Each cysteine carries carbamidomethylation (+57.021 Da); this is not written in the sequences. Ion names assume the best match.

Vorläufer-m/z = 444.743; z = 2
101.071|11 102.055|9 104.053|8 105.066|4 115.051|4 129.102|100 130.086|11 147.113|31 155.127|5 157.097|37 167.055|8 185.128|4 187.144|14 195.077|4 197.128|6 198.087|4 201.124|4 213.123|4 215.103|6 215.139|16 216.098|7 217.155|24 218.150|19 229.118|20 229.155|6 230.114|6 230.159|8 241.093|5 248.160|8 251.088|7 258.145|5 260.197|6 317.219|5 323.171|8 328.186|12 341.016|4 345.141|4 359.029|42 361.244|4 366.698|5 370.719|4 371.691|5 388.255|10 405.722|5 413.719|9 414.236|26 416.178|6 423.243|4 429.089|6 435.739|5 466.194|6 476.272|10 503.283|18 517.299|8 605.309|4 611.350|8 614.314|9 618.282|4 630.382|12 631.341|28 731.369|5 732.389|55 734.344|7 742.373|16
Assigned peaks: 147.11 = y1 +K, 218.15 = y2 +A, 317.22 = y3 +V, 388.26 = y4 +A, 503.28 = y5 +D, 631.34 = y6 +Q, 732.39 = y7 +T, 366.70 = y7++, 157.10 = b1 +[Carbamyl]-L, 258.15 = b2 +T, 742.37 = b7, 130.09 = y1-NH3, 201.12 = y2-NH3, 614.31 = y6-NH3, 129.10 = a1, 435.74 = parent-H2O++, 230.11 = int. TQ, 345.14 = int. TQD, 416.18 = int. TQDA, 101.07 = Q immonium
Best match: [Carbamyl]-LTQDAVAK (99%)
Modified residues: carbamylation on the N-terminus
Molecular formula: C37H65N11O14
Monoisotopic mass: 887.4712 Da
Intensity explained: 50%
Taxon: Homo sapiens
Stretches of unproven order: none

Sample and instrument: Species of origin: Homo sapiens. Protease: trypsin. Fragmented using HCD.